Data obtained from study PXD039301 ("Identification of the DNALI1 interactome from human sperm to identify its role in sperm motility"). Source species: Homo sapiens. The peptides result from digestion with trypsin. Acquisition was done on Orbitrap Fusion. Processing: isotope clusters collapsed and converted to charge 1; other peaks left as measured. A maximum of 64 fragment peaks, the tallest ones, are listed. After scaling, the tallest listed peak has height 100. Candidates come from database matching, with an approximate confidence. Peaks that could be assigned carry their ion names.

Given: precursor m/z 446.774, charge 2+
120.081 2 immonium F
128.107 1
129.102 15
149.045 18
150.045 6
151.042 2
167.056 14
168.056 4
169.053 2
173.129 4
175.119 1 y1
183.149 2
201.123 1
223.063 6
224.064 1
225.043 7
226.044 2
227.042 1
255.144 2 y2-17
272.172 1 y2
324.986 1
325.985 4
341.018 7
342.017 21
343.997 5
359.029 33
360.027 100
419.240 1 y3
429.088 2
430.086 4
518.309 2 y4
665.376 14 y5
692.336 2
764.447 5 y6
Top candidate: KVFVFPR
Chance of being right: 0.90
PTMs: none; Elemental formula: C45H69N11O8; Matched intensity: 9%; Cleavages seen: 6 of 6; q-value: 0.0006; Source protein: Serum amyloid P-component (APCS, P02743); Observed mass: 891.533 Da; Peptide ends: one end was not made by the enzyme; Residues the ladder does not order: none